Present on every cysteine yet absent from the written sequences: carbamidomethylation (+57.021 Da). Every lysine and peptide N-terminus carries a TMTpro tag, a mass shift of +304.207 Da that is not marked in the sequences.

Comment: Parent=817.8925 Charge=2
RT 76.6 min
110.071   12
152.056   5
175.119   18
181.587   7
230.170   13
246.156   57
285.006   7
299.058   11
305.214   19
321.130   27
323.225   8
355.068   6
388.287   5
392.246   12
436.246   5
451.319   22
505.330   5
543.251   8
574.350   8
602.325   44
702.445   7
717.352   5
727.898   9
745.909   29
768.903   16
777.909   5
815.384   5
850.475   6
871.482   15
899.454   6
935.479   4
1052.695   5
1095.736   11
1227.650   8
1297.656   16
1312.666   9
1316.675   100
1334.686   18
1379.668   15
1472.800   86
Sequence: SLS(+79.97)M(+15.99)VDLQDAR (prob. 0.99)
Modifications: phosphorylation on S3 and oxidation on M4
Chemical formula: C58[13C]7H113N16[15N]2O26PS
Share of listed intensity explained: 29%
Bond coverage: 6 of 10
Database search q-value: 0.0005
Protein: Disabled homolog 2-interacting protein (Dab2ip, Q3UHC7)
Species: Mus musculus
Observed mass: 1633.770 Da
Residues whose order the peaks leave open: S3-V5, L7-D9
Peak identities:
y1: 175.119
y2: 246.156
cleaved tag: 305.214
b1: 392.246
b2: 505.330
b3-H3PO4: 574.350
y5: 602.325
y6: 717.352
p-H3PO4²⁺: 768.903
y8-CH4SO: 899.454
b6-H3PO4: 935.479

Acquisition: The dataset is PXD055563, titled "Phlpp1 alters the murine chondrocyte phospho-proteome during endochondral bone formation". Species sampled: Mus musculus. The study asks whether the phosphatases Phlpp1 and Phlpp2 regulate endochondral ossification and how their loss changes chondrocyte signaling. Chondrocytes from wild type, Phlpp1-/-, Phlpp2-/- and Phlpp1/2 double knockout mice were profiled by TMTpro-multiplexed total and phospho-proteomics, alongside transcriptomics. The digesting enzyme was trypsin. Analysis was carried out on Orbitrap Fusion Lumos.